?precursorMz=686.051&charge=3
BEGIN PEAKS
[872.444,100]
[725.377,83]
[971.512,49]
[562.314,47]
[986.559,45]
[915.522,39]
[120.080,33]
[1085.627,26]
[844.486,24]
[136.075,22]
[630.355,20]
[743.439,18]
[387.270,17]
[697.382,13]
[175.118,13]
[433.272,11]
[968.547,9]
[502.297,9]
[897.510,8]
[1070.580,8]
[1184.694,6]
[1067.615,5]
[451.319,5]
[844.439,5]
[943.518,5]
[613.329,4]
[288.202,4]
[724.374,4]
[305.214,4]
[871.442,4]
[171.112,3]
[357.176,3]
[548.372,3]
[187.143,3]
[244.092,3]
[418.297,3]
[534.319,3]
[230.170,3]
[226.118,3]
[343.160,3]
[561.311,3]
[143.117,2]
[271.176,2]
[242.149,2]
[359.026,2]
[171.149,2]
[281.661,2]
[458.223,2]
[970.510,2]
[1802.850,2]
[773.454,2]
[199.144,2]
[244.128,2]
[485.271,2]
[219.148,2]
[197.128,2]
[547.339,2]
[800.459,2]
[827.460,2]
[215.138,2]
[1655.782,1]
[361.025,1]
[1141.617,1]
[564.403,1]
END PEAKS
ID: [TMTpro]-QEYFVVAATLQDVIR
How sure: very strong
Modifications: a TMTpro tag on the N-terminus | Formula: C88[13C]7H151N21[15N]2O27 | Intensity explained: 93% | Bonds covered: 14 of 14 | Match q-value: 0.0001 | Protein's organism: Mus musculus | Neutral mass: 2055.131 Da | Residues whose order the peaks leave open: none
Assignments: imm. F 120.080, imm. Y 136.075, int(VA-CO) 143.117, int(VA) 171.112, int(VV-CO) 171.149, y1 175.118, int(TL-CO) 187.143, int(TL-H2O) 197.128, int(VV) 199.144, int(TL) 215.138, int(AAT-H2O) 226.118, int(LQ) 242.149, int(QD) 244.092, int(AAT) 244.128, y2-NH3 271.176, y2 288.202, cleaved tag 305.214, int(QDV) 343.160, int(LQD) 357.176, y3 387.270, b1 433.272, int(TLQD) 458.223, y4-NH3 485.271, y4 502.297, a2 534.319, b2 562.314, y5-NH3 613.329, y5 630.355, a3 697.382, b3 725.377, y6 743.439, y7-NH3 827.460, y7 844.486, b4 872.444, y8-H2O 897.510, y8 915.522, a5 943.518, y9-H2O 968.547, b5 971.512, y9 986.559, y10-H2O 1067.615, b6 1070.580, y10 1085.627, b7 1141.617, y11 1184.694

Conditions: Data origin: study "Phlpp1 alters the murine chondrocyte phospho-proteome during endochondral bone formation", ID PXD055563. Taxonomy: Mus musculus. The sample: material: chondrocytes; extract: total protein (unenriched); fraction: 11. Digest: trypsin. The instrument in this experiment was Orbitrap Fusion Lumos.